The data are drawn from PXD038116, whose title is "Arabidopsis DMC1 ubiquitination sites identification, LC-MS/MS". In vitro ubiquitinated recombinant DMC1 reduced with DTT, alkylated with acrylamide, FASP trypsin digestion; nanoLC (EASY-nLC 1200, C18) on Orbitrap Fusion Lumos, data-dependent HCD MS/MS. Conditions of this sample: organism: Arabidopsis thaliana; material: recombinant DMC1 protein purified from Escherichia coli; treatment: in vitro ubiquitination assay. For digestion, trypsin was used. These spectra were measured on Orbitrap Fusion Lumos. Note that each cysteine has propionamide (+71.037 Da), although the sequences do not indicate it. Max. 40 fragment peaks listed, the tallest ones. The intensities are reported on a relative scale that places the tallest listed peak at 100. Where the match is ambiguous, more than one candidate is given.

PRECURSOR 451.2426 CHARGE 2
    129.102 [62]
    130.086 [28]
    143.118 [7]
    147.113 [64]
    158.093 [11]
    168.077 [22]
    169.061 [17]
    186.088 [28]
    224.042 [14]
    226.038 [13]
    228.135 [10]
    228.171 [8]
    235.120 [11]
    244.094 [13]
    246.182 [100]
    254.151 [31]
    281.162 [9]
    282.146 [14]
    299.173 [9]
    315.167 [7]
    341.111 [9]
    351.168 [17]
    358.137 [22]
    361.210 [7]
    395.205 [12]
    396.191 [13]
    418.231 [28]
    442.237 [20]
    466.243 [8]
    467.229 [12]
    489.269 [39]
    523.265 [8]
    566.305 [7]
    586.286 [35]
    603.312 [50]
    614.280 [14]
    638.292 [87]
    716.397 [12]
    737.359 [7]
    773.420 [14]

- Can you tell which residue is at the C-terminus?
  Residue: lysine (K).

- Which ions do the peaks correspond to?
  246.182: y2 | 638.292: b7-H2O | 147.113: y1 | 129.102: y1-H2O | 603.312: y6 | 489.269: y5 | 586.286: y6-NH3 | 418.231: y4 | 186.088: b2 | 130.086: y1-NH3 | 168.077: b2-H2O | 358.137: int. NAGD | 442.237: prec-H2O^2 | 169.061: b2-NH3 | 773.420: y8 | 282.146: b3-NH3 | 244.094: int. AGD | 396.191: b4-NH3 | 716.397: y7 | 467.229: b5-NH3 | 395.205: b4-H2O | 158.093: a2 | 228.135: int. IN | 299.173: b3 | 281.162: b3-H2O | 466.243: b5-H2O | 523.265: b6-H2O | 228.171: y2-H2O | 361.210: y3 | 737.359: b8-H2O

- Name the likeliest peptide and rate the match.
  QGINAGDVK, 99%

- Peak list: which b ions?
  b2 and b3.

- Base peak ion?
  The ion observed at m/z 246.182 is y2. It represents the last 2 residues (VK), charge 1+.

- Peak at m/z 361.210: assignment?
  The ion y3 gives the peak at m/z 361.210; it corresponds to the last 3 residues (DVK), charge 1+.

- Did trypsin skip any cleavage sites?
  Count: 0.